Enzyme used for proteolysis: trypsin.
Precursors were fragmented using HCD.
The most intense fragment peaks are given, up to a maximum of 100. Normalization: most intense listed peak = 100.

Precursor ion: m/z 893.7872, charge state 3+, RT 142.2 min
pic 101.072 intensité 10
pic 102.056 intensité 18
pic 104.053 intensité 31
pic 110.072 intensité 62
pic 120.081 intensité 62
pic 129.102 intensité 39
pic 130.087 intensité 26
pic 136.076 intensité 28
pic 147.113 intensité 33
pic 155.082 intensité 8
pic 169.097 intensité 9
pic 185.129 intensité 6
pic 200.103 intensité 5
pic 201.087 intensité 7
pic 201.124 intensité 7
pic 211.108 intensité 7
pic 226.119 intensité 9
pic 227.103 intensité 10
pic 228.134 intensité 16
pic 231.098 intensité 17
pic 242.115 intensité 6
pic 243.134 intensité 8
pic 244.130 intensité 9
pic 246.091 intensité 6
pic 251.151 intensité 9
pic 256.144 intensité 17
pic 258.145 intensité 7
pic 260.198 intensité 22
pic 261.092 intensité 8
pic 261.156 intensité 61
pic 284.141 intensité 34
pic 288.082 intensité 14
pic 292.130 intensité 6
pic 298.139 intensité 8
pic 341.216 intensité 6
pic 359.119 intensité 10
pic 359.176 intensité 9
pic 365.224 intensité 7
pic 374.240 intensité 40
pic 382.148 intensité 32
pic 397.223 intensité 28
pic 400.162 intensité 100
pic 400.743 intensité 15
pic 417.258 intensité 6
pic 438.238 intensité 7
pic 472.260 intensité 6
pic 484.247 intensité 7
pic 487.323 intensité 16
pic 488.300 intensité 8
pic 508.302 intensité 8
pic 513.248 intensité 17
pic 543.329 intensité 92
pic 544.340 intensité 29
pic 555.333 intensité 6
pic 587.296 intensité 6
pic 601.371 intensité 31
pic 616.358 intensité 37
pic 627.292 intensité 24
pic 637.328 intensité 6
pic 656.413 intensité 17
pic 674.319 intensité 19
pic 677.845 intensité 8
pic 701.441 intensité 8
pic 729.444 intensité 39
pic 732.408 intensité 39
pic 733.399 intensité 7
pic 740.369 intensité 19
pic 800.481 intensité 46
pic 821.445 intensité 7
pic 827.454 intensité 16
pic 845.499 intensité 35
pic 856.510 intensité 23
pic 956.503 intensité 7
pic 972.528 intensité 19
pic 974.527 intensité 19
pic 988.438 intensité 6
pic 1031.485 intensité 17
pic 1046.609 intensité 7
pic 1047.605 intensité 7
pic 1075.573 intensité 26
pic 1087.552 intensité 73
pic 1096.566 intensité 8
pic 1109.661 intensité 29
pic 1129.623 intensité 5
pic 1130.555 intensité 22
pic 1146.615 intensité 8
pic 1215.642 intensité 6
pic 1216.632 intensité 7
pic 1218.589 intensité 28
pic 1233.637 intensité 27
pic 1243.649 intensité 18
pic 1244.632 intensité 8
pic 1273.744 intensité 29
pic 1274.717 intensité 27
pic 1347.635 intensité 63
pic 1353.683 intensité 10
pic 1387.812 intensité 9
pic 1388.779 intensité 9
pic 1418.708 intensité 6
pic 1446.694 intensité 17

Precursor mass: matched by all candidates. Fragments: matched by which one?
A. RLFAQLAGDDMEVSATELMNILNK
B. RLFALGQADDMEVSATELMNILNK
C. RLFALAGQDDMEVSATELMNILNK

(A)
b and y ions matched to peaks: 24 for A, 19 for B and 21 for C.

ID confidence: secure
Peak identities: y1 147.113; y2 261.156; y3 374.240; y4 487.323; y5 601.371; y6 732.408; y7 845.499; y8 974.527; y9 1075.573; y10 1146.615; y11 1233.637; b3 417.258; b4 488.300; b5 616.358; b6 729.444; b6^2 365.224; b7 800.481; b7^2 400.743; b9 972.528; b10 1087.552; b11 1218.589; b12 1347.635; b12^2 674.319; b13 1446.694; y1-H2O 129.102; y1-NH3 130.087; y2-NH3 244.130; y11-H2O 1215.642; y11-NH3 1216.632; b19-NH3^2 1031.485; a6 701.441; a13 1418.708; int(LA) 185.129; int(AQ) 200.103; int(NI) 228.134; int(TE) 231.098; int(EL) 243.134; int(MN) 246.091; int(VSA) 258.145; int(ME) 261.092; int(GDD) 288.082; int(NIL) 341.216; int(AGDD) 359.119; int(LMN) 359.176; int(LMNI) 472.260; immonium Q 101.072; immonium E 102.056; immonium M 104.053; immonium F 120.081